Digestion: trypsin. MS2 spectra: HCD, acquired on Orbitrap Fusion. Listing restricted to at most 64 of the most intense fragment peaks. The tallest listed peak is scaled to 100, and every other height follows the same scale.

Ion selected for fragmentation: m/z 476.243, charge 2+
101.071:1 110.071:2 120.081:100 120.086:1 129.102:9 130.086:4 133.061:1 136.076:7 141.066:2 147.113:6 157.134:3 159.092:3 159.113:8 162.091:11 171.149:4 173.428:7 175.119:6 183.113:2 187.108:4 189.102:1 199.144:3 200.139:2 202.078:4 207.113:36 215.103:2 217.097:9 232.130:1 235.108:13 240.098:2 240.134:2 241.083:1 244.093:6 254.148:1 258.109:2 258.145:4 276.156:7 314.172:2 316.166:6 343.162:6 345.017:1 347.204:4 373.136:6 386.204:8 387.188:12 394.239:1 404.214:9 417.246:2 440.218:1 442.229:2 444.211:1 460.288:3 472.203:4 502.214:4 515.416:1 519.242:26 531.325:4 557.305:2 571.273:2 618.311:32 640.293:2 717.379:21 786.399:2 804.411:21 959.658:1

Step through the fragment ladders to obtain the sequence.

Precursor (2+) at m/z 476.243: neutral mass 950.471 Da.

y series from the C-terminal end, starting value H2O + H+ (19.018):
y1 147.113: +128.095 = K
y2 276.156: +129.043 = E
y3 404.214: +128.058 = Q
y4 519.242: +115.028 = D
y5 618.311: +99.069 = V
y6 717.379: +99.068 = V
y7 804.411: +87.032 = S
Mass difference, last y ion to MH+: 147.07 = F

Sequence matched: FSVVDQEK (theoretical mass 950.471 Da).

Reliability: confident, 99%
Fragment ions: 101.07 (immonium Q); 120.08 (immonium F); 129.10 (y1-H2O+); 130.09 (y1-NH3+); 147.11 (y1+); 159.11 (internal-SV-CO); 171.15 (internal-VV-CO); 187.11 (internal-SV); 199.14 (internal-VV); 207.11 (a2+); 215.10 (internal-VD); 217.10 (b2-H2O+); 235.11 (b2+); 240.10 (internal-QE-H2O); 244.09 (internal-DQ); 258.11 (internal-QE); 258.15 (y2-H2O+); 276.16 (y2+); 314.17 (internal-VVD); 316.17 (b3-H2O+); 343.16 (internal-VDQ); 373.14 (internal-DQE); 386.20 (y3-H2O+); 387.19 (y3-NH3+); 404.21 (y3+); 442.23 (internal-VVDQ); 472.20 (internal-VDQE); 502.21 (y4-NH3+); 519.24 (y4+); 618.31 (y5+); 717.38 (y6+); 786.40 (y7-H2O+); 804.41 (y7+)